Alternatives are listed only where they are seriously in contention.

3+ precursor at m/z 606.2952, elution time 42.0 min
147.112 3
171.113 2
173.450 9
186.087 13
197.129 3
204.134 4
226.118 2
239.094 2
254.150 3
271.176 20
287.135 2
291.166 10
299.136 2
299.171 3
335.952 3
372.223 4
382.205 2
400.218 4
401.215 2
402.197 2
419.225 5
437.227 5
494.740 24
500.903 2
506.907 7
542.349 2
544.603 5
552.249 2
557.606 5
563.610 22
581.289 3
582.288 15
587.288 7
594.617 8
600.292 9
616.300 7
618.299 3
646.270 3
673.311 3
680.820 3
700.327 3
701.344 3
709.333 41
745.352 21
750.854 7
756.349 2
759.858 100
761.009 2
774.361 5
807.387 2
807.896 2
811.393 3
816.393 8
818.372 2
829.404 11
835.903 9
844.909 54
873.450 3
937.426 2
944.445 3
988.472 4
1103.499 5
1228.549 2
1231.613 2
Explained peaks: y1 +K at 147.112; y2 +G at 204.134; y3 +S at 291.166; y4 +Q at 419.225; y5 +Y at 582.288; y6 +Y at 745.352; y7 +K at 873.450; y7++ at 437.227; y8 +D at 988.472; y8++ at 494.740; y9 +D at 1103.499; y9++ at 552.249; y10++ +K at 616.300; y11++ +E at 680.820; y12++ +G at 709.333; y13++ +T at 759.858; y14++ +L at 816.393; y14+++ at 544.603; y15++ +G at 844.909; y15+++ at 563.610; y16+++ +A at 587.288; b3 +GAG at 186.087; b4 +L at 299.171; b5 +T at 400.218; b9 at 829.404; b12++ +DKY at 618.299; y4-H2O at 401.215; y4-NH3 at 402.197; y12-H2O++ at 700.327; y13-H2O++ at 750.854; y15-H2O++ at 835.903; b5-H2O at 382.205; b9-H2O at 811.393; a4 at 271.176; a5 at 372.223; precursor-H2O+++ at 600.292; internal-GL at 171.113
Likeliest peptide: GAGLTGEKDDKYYQSGK
Confidence in the match: secure
Calculated monoisotopic mass: 1815.8639 Da | Cleavages seen: 16 of 16 | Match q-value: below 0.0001 | From protein: Argininosuccinate lyase (WMQ36_29245, A0ABV1DFE6) | Protein positions: 440-456 | Organism: Enterocloster hominis | Precursor neutral mass: 1815.864 Da | Order taken from the database: none

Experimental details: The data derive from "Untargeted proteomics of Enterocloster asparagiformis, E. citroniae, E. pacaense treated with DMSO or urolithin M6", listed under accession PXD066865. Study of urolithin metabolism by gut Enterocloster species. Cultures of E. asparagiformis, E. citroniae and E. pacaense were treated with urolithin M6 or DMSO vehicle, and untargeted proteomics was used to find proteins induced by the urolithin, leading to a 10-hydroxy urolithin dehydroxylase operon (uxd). The proteins had been digested by trypsin. The spectra were recorded on Orbitrap Fusion.